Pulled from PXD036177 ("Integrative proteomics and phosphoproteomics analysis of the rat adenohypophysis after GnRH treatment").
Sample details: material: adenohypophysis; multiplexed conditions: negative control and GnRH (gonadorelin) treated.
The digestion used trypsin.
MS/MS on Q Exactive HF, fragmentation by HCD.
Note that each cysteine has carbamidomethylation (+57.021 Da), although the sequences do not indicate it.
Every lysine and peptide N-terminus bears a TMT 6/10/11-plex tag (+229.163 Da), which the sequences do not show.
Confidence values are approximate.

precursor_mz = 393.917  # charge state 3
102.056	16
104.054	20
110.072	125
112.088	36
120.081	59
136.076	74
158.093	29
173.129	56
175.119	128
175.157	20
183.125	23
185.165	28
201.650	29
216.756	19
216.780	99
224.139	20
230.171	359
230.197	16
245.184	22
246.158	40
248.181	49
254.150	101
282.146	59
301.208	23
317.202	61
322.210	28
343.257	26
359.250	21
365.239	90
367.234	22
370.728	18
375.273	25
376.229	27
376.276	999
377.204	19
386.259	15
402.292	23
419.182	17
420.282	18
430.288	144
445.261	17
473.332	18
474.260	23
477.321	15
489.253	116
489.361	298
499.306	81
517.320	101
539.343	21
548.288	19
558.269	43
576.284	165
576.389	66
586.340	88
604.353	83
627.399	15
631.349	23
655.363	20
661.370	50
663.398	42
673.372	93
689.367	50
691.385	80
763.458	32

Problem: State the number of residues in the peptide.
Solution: The peptide is 7 residues long.

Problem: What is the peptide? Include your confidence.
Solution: SLSSSLK (prob. 0.85) / SISSSLK (prob. 0.10)

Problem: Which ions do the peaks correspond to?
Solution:
  230.171 whole tag
  245.184 y_2++
  317.202 b_1+
  359.250 y_1-NH3+
  376.276 y_1+
  402.292 a_2+
  430.288 b_2+
  489.361 y_2+
  499.306 b_3-H2O+
  517.320 b_3+
  576.389 y_3+
  586.340 b_4-H2O+
  604.353 b_4+
  673.372 b_5-H2O+
  691.385 b_5+